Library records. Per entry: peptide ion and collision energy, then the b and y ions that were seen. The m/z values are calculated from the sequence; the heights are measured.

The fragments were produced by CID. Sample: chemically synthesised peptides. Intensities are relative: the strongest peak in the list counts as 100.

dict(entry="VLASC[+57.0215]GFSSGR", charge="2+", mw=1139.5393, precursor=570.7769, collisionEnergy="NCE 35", mass=np.array([175.119, 213.160, 232.140, 277.140, 284.197, 319.172, 371.229, 385.666, 406.204, 429.182, 464.701, 521.243, 531.260, 553.273, 588.281, 610.294, 735.349, 770.325, 822.381, 857.357, 909.413, 928.394, 966.435, 1041.478]), RelativeIntensity=np.array([2, 25, 4, 1, 14, 8, 8, 7, 26, 4, 39, 13, 14, 55, 4, 35, 11, 28, 4, 54, 3, 100, 2, 3]), ion=["y1", "b2", "y2", "y5²⁺", "b3", "y3", "b4", "y7²⁺", "y4", "y8²⁺", "y9²⁺", "y10²⁺", "b5", "y5", "b6", "y6", "b7", "y7", "b8", "y8", "b9", "y9", "b10", "y10"])

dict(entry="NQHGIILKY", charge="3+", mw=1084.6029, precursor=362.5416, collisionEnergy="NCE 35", mass=np.array([155.592, 182.081, 190.587, 243.109, 268.676, 275.640, 310.176, 325.218, 332.182, 353.729, 380.168, 388.724, 422.258, 423.260, 437.189, 486.287, 536.344, 550.273, 649.428, 663.357, 706.450, 776.441, 843.509]), RelativeIntensity=np.array([1, 7, 1, 4, 58, 1, 39, 1, 6, 2, 3, 1, 18, 100, 2, 12, 60, 16, 1, 2, 1, 2, 1]), ion=["y2²⁺", "y1", "b3²⁺", "b2", "y4²⁺", "b5²⁺", "y2", "y5²⁺", "b6²⁺", "y6²⁺", "b3", "b7²⁺", "y7²⁺", "y3", "b4", "y8²⁺", "y4", "b5", "y5", "b6", "y6", "b7", "y7"])

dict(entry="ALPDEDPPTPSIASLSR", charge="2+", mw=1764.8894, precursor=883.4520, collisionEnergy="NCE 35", mass=np.array([375.235, 397.208, 415.740, 462.267, 514.790, 526.251, 533.304, 563.317, 641.278, 646.388, 685.352, 733.420, 738.330, 742.865, 791.391, 830.473, 835.383, 847.933, 931.521, 936.431, 1028.573, 1120.516, 1125.626, 1233.600, 1240.653, 1304.637, 1369.696, 1391.669, 1484.723, 1581.776, 1591.785]), RelativeIntensity=np.array([1, 1, 1, 2, 1, 1, 3, 14, 12, 3, 2, 9, 1, 1, 100, 12, 3, 3, 1, 7, 4, 1, 60, 3, 9, 3, 1, 1, 1, 2, 2]), ion=["y3", "b4", "y8²⁺", "y4", "y10²⁺", "b5", "y5", "y11²⁺", "b6", "y6", "y13²⁺", "y7", "b7", "y14²⁺", "y15²⁺", "y8", "b8", "y16²⁺", "y9", "b9", "y10", "b11", "y11", "b12", "y12", "b13", "y13", "b14", "y14", "y15", "b16"])